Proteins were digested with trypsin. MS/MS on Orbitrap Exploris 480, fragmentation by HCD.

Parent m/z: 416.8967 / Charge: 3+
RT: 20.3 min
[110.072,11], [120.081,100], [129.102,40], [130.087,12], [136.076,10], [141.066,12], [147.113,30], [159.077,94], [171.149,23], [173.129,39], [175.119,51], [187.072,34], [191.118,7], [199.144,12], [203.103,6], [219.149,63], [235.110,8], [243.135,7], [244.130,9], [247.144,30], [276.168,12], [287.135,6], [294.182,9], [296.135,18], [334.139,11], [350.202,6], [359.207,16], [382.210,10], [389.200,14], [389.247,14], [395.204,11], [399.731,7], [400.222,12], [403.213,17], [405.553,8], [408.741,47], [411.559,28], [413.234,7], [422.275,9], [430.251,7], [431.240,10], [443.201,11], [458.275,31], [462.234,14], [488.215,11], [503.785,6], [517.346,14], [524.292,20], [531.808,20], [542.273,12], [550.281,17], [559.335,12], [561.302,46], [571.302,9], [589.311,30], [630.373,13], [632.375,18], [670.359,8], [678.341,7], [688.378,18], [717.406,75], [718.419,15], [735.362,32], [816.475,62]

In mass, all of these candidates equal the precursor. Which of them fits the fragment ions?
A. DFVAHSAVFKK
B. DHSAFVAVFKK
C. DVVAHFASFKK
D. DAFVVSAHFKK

D
Tally of matched b and y ions: 4 for A, 2 for B, 2 for C and 12 for D.

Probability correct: 98%
Assigned peaks:
y1	147.11
y3	422.28
y4	559.34
y5	630.37
y6	717.41
y6^2+	359.21
y7	816.48
y7^2+	408.74
y8^2+	458.28
y9^2+	531.81
b2	187.07
b3	334.14
y1-18	129.10
y1-17	130.09
y6-18^2+	350.20
y7-18^2+	399.73
a2	159.08
internal VV-28	171.15
internal VV	199.14
internal FV-28	219.15
internal FV	247.14
internal SAH	296.14
internal VSAH	395.20
internal SAHF	443.20
immonium H	110.07
immonium F	120.08
Further peaks fit a co-eluting peptide: VGQFPMR/2 at m/z 417.72, with y1 175.12, y3 403.21, y4 550.28, y5 678.34, y6 735.36